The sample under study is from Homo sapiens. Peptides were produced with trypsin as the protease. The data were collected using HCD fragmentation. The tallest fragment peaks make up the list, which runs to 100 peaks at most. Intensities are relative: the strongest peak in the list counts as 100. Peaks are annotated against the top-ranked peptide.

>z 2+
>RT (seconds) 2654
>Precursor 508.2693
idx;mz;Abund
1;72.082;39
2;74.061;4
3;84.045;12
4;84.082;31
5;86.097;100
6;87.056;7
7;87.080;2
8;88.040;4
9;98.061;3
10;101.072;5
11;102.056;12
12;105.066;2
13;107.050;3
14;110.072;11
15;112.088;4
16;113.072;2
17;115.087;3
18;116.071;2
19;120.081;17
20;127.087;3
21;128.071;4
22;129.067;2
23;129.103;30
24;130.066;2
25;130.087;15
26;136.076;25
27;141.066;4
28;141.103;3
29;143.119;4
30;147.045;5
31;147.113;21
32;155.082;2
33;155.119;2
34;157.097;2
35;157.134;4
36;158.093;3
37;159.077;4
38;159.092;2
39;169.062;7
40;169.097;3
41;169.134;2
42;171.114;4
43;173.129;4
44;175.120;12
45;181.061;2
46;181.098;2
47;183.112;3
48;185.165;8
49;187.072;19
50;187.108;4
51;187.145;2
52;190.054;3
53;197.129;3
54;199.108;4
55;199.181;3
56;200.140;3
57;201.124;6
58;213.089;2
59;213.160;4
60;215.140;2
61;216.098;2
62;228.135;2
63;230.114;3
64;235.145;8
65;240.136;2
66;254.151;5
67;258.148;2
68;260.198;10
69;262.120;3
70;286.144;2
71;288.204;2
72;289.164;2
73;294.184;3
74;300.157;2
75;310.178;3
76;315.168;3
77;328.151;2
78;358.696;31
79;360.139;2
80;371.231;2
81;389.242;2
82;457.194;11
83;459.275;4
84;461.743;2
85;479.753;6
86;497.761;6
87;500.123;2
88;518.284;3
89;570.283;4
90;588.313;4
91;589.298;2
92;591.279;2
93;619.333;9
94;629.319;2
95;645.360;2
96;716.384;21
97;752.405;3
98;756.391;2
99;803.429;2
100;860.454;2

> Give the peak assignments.
y1	147.113
y2	260.198
y3	389.242
y4	518.284
y5	619.333
y6	716.384
y6++	358.696
b2	187.072
b3	300.157
y1-H2O	129.103
y1-NH3	130.087
y3-H2O	371.231
b2-H2O	169.062
a1	102.056
a2	159.077
int PTE	328.151
int TEE	360.139
int PTEE	457.194
int PTEEI	570.283
immonium T	74.061
immonium E-H2O	84.045
immonium K-NH3	84.082
immonium L/I	86.097

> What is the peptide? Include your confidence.
EGLPTEEIK (prob. 99%)

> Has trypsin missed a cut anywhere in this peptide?
No.